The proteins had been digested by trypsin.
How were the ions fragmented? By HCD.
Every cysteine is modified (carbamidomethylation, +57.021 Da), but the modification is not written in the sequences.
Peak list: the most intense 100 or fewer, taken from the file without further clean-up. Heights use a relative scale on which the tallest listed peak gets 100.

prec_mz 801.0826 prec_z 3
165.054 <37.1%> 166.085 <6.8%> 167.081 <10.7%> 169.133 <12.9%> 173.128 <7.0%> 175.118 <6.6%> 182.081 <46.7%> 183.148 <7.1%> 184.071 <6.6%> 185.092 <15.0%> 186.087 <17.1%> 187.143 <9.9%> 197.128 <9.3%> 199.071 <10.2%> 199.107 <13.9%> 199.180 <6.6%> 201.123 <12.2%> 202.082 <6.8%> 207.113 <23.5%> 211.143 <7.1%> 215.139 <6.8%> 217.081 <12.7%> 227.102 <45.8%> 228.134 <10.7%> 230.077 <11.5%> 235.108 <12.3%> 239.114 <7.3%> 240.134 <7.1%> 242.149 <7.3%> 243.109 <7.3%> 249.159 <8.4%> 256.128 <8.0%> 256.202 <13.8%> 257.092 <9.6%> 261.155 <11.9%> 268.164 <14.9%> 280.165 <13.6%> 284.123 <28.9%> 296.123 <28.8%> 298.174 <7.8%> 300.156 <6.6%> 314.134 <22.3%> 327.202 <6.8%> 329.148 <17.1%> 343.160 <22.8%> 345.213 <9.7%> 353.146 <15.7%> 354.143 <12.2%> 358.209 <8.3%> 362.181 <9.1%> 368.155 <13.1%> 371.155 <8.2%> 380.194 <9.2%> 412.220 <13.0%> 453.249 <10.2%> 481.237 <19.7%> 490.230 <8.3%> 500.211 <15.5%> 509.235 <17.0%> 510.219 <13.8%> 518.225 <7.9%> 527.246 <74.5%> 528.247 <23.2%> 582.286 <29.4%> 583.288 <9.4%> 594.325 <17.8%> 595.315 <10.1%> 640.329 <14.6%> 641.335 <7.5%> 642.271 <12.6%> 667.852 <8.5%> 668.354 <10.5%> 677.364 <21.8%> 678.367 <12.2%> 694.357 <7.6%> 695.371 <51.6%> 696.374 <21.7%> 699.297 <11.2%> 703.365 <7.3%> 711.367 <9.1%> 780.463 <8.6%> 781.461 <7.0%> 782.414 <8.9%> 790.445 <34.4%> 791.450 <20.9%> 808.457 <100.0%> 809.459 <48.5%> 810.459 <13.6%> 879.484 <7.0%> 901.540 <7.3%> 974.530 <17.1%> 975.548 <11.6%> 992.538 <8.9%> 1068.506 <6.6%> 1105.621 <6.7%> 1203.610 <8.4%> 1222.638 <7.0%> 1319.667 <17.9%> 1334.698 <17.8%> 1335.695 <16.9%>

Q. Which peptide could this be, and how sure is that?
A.
- TITHELLPSINDIAAIGPESFY: firm

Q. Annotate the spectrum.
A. 182.081 = y1 | 187.143 = a2 | 197.128 = b2-H2O | 215.139 = b2 | 242.149 = int(AIG) | 268.164 = int(IGP) | 284.123 = int(GPE) | 296.123 = int(PES-H2O) | 298.174 = b3-H2O | 300.156 = int(DIA) | 314.134 = int(PES) | 329.148 = y2 | 343.160 = int(IND) | 362.181 = int(HEL-H2O) | 368.155 = int(THE) | 371.155 = int(GPES) | 380.194 = int(HEL) | 412.220 = int(PSIN) | 453.249 = b4 | 481.237 = int(ITHE) | 527.246 = int(PSIND) | 528.247 = int(PSIND) iso1 | 582.286 = b5 | 583.288 = b5 iso1 | 640.329 = int(PSINDI) | 641.335 = int(PSINDI) iso1 | 642.271 = y5 | 667.852 = b12++ | 668.354 = b12++ iso1 | 677.364 = b6-H2O | 678.367 = b6-H2O iso1 | 695.371 = b6 | 696.374 = b6 iso1 | 699.297 = y6 | 780.463 = a7 | 781.461 = a7 iso1 | 790.445 = b7-H2O | 791.450 = b7-H2O iso1 | 808.457 = b7 | 809.459 = b7 iso1 | 810.459 = b7 iso2 | 974.530 = b9-H2O | 992.538 = b9 | 1105.621 = b10 | 1334.698 = b12 | 1335.695 = b12 iso1